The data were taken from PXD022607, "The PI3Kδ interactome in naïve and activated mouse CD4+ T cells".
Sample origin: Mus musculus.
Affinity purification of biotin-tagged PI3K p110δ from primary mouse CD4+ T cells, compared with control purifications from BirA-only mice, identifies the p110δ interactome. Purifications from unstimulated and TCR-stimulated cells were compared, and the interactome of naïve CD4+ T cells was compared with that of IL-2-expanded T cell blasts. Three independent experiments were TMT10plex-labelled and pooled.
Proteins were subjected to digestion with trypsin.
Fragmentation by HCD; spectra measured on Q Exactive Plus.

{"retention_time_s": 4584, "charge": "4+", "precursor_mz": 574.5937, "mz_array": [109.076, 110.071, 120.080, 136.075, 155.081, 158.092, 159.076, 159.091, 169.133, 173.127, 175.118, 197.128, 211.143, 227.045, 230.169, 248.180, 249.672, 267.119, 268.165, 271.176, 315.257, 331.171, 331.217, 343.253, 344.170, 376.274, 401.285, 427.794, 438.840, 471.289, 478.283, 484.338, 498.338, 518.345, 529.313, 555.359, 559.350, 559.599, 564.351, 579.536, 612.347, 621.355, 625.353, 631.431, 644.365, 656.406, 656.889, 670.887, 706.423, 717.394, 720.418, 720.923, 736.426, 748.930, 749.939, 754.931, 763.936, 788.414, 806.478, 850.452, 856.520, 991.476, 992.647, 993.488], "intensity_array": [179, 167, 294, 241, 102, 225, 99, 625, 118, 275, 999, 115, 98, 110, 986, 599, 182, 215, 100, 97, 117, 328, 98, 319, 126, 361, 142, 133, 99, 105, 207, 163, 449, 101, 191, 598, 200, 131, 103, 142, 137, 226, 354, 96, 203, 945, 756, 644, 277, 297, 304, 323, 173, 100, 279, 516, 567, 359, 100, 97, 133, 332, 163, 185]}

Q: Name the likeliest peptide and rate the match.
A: (tmt)-LTSADALRPSVVSITGPLIR (99%)

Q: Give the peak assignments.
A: 155.081: internal-GP, 158.092: y(1)-NH3, 159.076: internal-SA, 175.118: y(1), 211.143: internal-PL, 230.169: whole tag, 249.672: y(4)(2+), 268.165: internal-GPL, 271.176: y(2)-NH3, 315.257: a(1), 343.253: b(1), 401.285: y(3), 498.338: y(4), 529.313: b(8)(2+), 555.359: y(5), 612.347: b(10)-H2O(2+), 621.355: b(10)(2+), 656.406: y(6), 670.887: b(11)(2+), 717.394: b(5), 720.418: b(12)(2+), 720.923: b(12)(2+) iso1, 754.931: b(13)-H2O(2+), 763.936: b(13)(2+), 856.520: y(8)

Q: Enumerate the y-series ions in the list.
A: y1, y3, y4, y5, y6 and y8.